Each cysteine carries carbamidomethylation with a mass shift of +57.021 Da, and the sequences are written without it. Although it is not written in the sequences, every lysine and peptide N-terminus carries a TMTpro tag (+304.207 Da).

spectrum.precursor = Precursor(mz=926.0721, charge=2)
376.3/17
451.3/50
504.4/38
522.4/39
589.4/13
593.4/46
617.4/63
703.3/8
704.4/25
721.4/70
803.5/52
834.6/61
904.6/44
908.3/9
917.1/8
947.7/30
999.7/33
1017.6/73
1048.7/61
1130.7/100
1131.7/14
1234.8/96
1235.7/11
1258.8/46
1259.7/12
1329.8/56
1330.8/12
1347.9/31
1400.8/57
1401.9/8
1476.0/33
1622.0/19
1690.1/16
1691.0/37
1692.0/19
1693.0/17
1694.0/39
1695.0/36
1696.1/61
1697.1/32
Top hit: AQIWTLIQAAK (0.99)
Molecular formula: C74[13C]14H145N17[15N]4O21 | Error: +1.2 ppm | Explained intensity: 81% | Bond coverage: 10 of 10 | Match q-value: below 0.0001 | From protein: CobN component of cobalt chelatase involved in B12 biosynthesis (KY5_6081c, A0A291QHA5) | Protein's organism: Streptomyces formicae | Measured neutral mass: 1850.130 Da | Order not fixed by the main ion series: none
Marked peaks: 376.3 b1; 451.3 y1; 504.4 b2; 522.4 y2; 589.4 a3; 593.4 y3; 617.4 b3; 703.3 y4-H2O; 704.4 y4-NH3; 721.4 y4; 803.5 b4; 834.6 y5; 904.6 b5; 917.1 parent-H2O++; 947.7 y6; 999.7 b6-H2O; 1017.6 b6; 1048.7 y7; 1130.7 b7; 1131.7 b7 isotope; 1234.8 y8; 1235.7 y8 isotope; 1258.8 b8; 1259.7 b8 isotope; 1329.8 b9; 1330.8 b9 isotope; 1347.9 y9; 1400.8 b10; 1401.9 b10 isotope; 1476.0 y10

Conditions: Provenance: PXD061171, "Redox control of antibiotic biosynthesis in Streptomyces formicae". Organism: Streptomyces formicae. Recorded for this sample: material: whole-cell biomass; medium: SFM agar; time: 5 days growth. Peptides were produced with trypsin as the protease. How were the spectra acquired? On Orbitrap Eclipse, using CID. MS2 resolution: low (0.5 m/z tolerance).